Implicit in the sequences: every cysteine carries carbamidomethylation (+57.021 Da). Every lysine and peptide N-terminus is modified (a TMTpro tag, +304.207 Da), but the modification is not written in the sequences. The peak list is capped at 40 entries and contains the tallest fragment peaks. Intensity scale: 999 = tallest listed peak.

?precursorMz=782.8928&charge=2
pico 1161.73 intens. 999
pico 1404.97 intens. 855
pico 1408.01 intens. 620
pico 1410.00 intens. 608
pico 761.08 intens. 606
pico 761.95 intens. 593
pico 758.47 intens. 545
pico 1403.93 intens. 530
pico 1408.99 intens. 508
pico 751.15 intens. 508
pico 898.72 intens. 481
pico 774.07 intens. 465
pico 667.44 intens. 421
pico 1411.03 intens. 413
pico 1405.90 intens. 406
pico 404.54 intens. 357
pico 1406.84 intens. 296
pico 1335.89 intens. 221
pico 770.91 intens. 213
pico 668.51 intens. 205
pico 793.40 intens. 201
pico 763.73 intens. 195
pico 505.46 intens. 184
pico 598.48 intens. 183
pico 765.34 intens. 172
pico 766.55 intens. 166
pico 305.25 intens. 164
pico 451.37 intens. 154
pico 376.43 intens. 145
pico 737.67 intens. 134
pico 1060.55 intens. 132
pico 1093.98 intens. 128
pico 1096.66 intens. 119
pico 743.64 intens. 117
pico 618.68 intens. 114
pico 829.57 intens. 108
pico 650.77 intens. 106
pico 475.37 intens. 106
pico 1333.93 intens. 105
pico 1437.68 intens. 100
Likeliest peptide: VTYTEFCQGR
Est. probability: 99%
Calculated monoisotopic mass: 1563.7676 Da
Explained intensity: 26%
Bond coverage: 4 of 9
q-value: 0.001
Organism: Homo sapiens
Residues whose order the peaks leave open: Y3-E5, F6-Q8, G9-R10
Identified fragments: 376.43 is a1; 404.54 is b1; 505.46 is b2; 667.44 is y5; 774.07 is prec-H2O^2+; 898.72 is b5; 1060.55 is y8; 1161.73 is y9; 1333.93 is b8

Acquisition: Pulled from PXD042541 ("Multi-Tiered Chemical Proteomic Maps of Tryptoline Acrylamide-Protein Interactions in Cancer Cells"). Biological source: Homo sapiens. Sample details: strain: Ramos; material: cells. The protease here was trypsin. The data were collected using CID fragmentation. The fragment scans are low resolution (about ±0.5 m/z).